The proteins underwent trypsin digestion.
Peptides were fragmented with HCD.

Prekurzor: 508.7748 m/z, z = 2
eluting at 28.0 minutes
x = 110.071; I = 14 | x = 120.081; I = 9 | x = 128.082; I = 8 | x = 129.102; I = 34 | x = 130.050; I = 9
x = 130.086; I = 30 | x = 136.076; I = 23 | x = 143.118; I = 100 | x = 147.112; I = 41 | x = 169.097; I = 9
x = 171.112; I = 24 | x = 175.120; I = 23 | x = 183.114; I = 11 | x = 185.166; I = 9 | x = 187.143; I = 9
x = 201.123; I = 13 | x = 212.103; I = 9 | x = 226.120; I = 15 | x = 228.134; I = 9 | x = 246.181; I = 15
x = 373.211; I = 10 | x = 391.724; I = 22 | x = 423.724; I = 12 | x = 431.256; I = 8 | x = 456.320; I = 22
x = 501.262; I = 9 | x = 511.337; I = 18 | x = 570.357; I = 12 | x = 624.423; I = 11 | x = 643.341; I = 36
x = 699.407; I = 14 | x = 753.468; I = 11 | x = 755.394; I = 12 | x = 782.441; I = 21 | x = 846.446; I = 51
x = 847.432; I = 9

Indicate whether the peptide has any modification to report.
Modified: yes (oxidation on M3).

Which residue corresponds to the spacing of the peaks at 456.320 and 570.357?
A gap of 114.037 fits asparagine (N), residue mass 114.043.

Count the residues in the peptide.
Residues: 9.

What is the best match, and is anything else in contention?
GIM[Oxidation]ENPIVK, probability 99%

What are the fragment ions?
147.11 (y1) | 246.18 (y2) | 456.32 (y4) | 570.36 (y5) | 699.41 (y6) | 846.45 (y7) | 423.72 (y7 2+) | 171.11 (b2) | 129.10 (y1-H2O) | 130.09 (y1-NH3) | 782.44 (y7-CH4SO) | 391.72 (y7-CH4SO 2+) | 143.12 (a2) | 212.10 (internal NP)